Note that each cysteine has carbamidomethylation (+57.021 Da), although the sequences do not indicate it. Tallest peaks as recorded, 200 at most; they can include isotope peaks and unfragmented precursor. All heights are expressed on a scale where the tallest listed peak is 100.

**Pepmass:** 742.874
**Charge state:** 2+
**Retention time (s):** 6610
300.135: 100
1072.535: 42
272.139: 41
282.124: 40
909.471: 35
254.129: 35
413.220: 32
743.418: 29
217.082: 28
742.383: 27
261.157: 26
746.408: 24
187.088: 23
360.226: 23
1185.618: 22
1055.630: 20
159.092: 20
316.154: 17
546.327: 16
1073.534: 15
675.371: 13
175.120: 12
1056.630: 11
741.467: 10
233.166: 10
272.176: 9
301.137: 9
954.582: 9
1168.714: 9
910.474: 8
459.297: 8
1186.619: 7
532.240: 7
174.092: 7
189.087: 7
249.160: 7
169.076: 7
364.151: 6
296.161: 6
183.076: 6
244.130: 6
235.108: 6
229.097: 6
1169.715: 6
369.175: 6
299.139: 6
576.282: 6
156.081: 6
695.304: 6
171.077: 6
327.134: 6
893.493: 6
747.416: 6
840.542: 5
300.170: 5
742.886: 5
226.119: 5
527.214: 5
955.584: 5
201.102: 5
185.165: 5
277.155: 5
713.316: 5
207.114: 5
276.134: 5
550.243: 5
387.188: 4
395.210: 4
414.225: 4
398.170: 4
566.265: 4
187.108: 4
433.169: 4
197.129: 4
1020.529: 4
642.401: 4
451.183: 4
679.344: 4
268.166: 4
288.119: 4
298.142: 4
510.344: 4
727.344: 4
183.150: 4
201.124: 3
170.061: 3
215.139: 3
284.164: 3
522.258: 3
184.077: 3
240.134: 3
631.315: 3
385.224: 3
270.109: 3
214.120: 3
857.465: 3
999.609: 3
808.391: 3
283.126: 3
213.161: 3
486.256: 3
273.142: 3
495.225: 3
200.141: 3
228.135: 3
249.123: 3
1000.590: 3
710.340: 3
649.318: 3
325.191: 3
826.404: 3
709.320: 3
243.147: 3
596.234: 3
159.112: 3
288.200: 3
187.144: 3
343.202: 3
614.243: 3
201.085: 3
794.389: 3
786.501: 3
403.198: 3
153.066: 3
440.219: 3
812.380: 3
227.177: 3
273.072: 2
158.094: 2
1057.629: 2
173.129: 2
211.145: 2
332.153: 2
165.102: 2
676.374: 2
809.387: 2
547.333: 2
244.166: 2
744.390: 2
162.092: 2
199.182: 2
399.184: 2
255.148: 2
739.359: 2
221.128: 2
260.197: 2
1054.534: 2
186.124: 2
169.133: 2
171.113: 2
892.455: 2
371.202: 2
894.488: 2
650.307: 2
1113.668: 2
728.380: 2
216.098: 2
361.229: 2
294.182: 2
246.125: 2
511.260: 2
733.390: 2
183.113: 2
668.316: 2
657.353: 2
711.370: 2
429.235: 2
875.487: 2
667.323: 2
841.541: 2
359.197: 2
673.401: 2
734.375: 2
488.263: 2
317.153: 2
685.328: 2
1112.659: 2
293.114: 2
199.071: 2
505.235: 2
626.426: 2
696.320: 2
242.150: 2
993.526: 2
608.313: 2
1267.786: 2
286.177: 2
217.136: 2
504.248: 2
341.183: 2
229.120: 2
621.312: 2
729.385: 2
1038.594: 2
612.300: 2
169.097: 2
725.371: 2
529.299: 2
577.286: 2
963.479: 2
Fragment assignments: 261.16 y2, 360.23 y3, 459.30 y4, 546.33 y5, 675.37 y6, 746.41 y7, 909.47 y8, 1072.54 y9, 1185.62 y10, 300.14 b2, 413.22 b3, 576.28 b4, 243.15 y2-H2O, 244.13 y2-NH3, 343.20 y3-NH3, 529.30 y5-NH3, 657.35 y6-H2O, 1054.53 y9-H2O, 282.12 b2-H2O, 395.21 b3-H2O, 272.14 a2, 385.22 a3, 159.11 int(SV-CO), 169.10 int(SV-H2O), 186.12 int(VN-CO), 187.11 int(SV), 189.09 int(ES-CO), 199.07 int(ES-H2O), 207.11 int(YA-CO), 214.12 int(VN), 217.08 int(ES), 235.11 int(YA), 249.16 int(LY-CO), 268.17 int(SVV-H2O), 270.11 int(AES-H2O), 272.18 int(WL-CO), 277.16 int(LY), 286.18 int(SVV), 288.12 int(AES), 298.14 int(ESV-H2O), 299.14 int(YY-CO), 300.17 int(WL), 316.15 int(ESV), 327.13 int(YY), 364.15 int(YAE), 387.19 int(AESV), 398.17 int(YYA), 440.22 int(LYY), 451.18 int(YAES), 511.26 int(LYYA), 527.21 int(YYAE), 159.09 imm(W), 273.14 a2 iso1, 283.13 b2-H2O iso1, 301.14 b2 iso1, 361.23 y3 iso1, 414.23 b3 iso1, 547.33 y5 iso1, 577.29 b4 iso1, 676.37 y6 iso1, 747.42 y7 iso1, 910.47 y8 iso1, 1073.53 y9 iso1, 1186.62 y10 iso1
ID: [Acetyl]-AWLYYAESVVNK [medium]
Neutral mass: 1483.733 Da

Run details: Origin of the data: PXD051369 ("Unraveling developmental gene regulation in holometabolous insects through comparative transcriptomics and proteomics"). Derived from Bombyx mori. Sample conditions: material: whole animal; time: pupa, day 3 post-pupation; stage: pupa. The protease used was trypsin. Mass spectrometer Orbitrap Exploris 480, fragmentation HCD.